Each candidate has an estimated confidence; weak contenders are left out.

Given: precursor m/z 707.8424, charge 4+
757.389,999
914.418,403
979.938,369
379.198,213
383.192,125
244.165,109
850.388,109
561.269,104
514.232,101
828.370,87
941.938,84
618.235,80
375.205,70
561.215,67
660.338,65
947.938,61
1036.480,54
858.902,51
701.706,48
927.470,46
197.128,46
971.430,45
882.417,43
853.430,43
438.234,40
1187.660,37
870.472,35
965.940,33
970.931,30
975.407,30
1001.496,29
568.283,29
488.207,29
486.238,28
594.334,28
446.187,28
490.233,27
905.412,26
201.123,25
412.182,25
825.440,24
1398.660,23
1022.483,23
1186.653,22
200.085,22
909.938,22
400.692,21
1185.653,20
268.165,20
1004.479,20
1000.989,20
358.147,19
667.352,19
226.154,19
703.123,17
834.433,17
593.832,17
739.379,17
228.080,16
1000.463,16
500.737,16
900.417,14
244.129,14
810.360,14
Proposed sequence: KDSDDGPIM[Oxidation]WVRPGEQMIPVADMPK (99%)
Modified residues: oxidation on M9 | Molecular formula: C122H194N32O39S3 | Monoisotopic mass: 2827.3343 Da | Error: +2.2 ppm | Explained intensity: 80% | Bonds covered: 17 of 24 | Protein: Lysine-specific demethylase RSBN1L (RSBN1L, Q6PCB5) | Residues: 511-535 | Measured neutral mass: 2827.340 Da | Order not fixed by the main ion series: K1-D2, S3-D4, V11-E15, P24-K25
Peak assignments:
y2	244.165
y3	375.205
y4	490.233
y5	561.269
y6	660.338
y7	757.389
y7 2+	379.198
y8	870.472
y15 2+	834.433
y16 2+	927.470
y17 2+	1000.989
b2	244.129
b4	446.187
b5	561.215
b6	618.235
b7 2+	358.147
b8	828.370
b9	975.407
b9 2+	488.207
b15 2+	850.388
b16 2+	914.418
b17 2+	979.938
b18 2+	1036.480
y2-H2O	226.154
y7-H2O	739.379
b8-H2O	810.360
b16-H2O 2+	905.412
b17-H2O 2+	970.931
b17-NH3 2+	971.430
internal PV	197.128
internal GPI	268.165
internal DGPI	383.192
internal PGEQ	412.182
internal PVADM	514.232
y17 2+ 13C	1001.496

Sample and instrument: The specimen is from Homo sapiens. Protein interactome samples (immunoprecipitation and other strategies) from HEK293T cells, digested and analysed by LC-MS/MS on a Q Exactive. Sample details: strain: HEK293T; material: cells. Enzyme: trypsin. The method of fragmentation was HCD.